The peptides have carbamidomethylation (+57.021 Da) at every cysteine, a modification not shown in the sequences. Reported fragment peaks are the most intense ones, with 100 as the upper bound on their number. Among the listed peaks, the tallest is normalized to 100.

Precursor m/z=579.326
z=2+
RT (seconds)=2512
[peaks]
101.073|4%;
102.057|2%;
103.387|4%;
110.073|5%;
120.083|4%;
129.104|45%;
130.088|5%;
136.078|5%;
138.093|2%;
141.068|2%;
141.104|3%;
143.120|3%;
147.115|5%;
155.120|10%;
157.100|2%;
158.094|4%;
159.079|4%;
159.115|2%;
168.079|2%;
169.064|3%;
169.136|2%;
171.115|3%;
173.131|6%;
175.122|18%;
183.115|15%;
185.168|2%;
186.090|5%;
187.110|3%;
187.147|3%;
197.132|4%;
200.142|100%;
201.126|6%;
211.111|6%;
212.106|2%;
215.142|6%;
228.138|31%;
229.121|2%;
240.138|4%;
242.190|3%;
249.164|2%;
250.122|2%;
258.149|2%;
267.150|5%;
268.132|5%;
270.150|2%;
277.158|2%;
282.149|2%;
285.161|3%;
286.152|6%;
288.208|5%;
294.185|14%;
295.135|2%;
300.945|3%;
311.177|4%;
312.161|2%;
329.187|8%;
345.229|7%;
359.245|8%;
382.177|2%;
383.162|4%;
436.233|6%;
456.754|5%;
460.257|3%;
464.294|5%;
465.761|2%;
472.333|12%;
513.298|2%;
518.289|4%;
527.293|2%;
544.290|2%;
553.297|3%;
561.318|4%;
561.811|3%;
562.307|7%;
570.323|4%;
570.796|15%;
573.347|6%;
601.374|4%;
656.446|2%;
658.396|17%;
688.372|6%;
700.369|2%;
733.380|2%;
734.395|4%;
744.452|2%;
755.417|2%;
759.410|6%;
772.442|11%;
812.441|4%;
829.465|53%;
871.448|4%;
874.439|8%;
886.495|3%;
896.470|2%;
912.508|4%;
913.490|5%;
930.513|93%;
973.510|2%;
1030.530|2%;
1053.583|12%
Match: NLTGNGELALR, probability 0.99
PTMs: none
Monoisotopic mass: 1156.6200 Da
Intensity explained: 56%
Cleavages seen: 9 of 10
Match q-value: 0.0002
Protein: Phosphopentomutase (deoB, A0A1D2KBN2)
Taxon: Brochothrix thermosphacta
Assignments: Imm-E 102.057, int. TG-H2O 141.068, y1-NH3 158.094, int. TG 159.079, y1 175.122, int. LT-CO 187.147, int. LT-H2O 197.132, a2 200.142, b2-NH3 211.111, int. LT 215.142, b2 228.138, y2 288.208, b3-H2O 311.177, b3-NH3 312.161, b3 329.187, y3 359.245, y9-H2O 2+ 456.754, y9 2+ 465.761, y4 472.333, y10-H2O 2+ 513.298, parent-H2O 2+ 570.323, y5 601.374, y6 658.396, y7-NH3 755.417, y7 772.442, y8-NH3 812.441, y8 829.465, y9-H2O 912.508, y9-NH3 913.490, y9 930.513

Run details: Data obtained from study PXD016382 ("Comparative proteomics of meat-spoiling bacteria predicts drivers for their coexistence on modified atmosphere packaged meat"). The sample: material: bacterial cells; medium: meat simulation medium; time: exponential growth phase. Proteolysis: trypsin. Instrument and fragmentation method: Q Exactive HF-X, HCD.